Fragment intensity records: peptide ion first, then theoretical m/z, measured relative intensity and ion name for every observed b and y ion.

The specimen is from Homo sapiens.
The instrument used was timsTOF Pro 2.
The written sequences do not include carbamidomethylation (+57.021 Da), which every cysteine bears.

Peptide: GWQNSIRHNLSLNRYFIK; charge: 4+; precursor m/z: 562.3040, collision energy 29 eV
```text
  [520.7980]=999 (y8++)
  [407.2653]=925 (y3+)
  [577.3400]=846 (y9++)
  [780.9415]=827 (y12++)
  [953.5567]=754 (y7+)
  [372.1666]=736 (b3+)
  [702.8909]=705 (y11++)
  [880.9996]=686 (y14++)
  [920.4717]=650 (b15++)
  [570.3286]=600 (y4+)
  [634.3615]=570 (y10++)
  [979.4857]=552 (b8+)
  [1040.5887]=478 (y8+)
  [244.1080]=447 (b2+)
  [486.2096]=417 (b4+)
  [647.3260]=313 (b11++)
```

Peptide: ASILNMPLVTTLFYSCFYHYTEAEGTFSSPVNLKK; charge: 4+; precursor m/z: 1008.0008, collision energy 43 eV
```text
  [1130.0525]=999 (b19++)
  [499.2875]=985 (b5+)
  [653.8537]=903 (y12++)
  [785.4880]=698 (y7+)
  [436.7636]=595 (y8++)
  [1019.5884]=581 (y9+)
  [1109.5444]=581 (y19++)
  [1177.6576]=568 (y11+)
  [630.3279]=547 (b6+)
  [385.2445]=493 (b4+)
  [1306.7002]=376 (y12+)
  [1189.5597]=363 (y20++)
  [589.3324]=329 (y11++)
  [1120.6361]=329 (y10+)
```

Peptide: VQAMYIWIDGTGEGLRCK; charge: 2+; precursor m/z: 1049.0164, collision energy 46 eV
```text
  [762.3927]=999 (y6+)
  [1120.5496]=991 (b9+)
  [299.1714]=793 (b3+)
  [1205.5942]=793 (y11+)
  [463.2446]=709 (y3+)
  [1391.6736]=633 (y12+)
  [1092.5103]=610 (y10+)
  [430.2119]=465 (b4+)
  [819.4141]=465 (y7+)
  [1005.5226]=351 (b8+)
  [706.3593]=305 (b6+)
  [977.4833]=290 (y9+)
  [633.3501]=84 (y5+)
```